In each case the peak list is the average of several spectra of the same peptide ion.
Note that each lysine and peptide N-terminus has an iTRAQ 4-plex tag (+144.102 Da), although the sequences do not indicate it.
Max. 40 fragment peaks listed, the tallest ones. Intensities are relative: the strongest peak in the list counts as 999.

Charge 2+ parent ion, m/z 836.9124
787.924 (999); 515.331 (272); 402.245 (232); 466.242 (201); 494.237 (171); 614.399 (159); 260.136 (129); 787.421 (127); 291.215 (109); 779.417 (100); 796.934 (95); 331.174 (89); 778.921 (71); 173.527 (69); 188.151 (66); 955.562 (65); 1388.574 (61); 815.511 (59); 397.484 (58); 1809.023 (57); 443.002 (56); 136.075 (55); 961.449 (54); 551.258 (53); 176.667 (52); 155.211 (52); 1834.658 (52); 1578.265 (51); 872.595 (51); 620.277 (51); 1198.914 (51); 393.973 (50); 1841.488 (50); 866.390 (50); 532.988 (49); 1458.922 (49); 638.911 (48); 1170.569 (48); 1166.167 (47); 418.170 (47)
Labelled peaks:
136.08  immonium Y
260.14  b1
331.17  b2
402.25  y4
466.24  a3
494.24  b3
515.33  y5
551.26  b4
614.40  y6
620.28  b5-98
787.92  p-98^2+
955.56  y9
961.45  b8-98
Plausible peptides:
  DAYGS(ph)NNLVLGGLR [99%]
Molecular formula: C66[13C]3H114N20[15N]O25P
Calculated mass: 1671.8103 Da
Intensity explained: 60%
Bonds covered: 8 of 13

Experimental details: Sample species: Plasmodium falciparum. MS/MS fragmentation: HCD.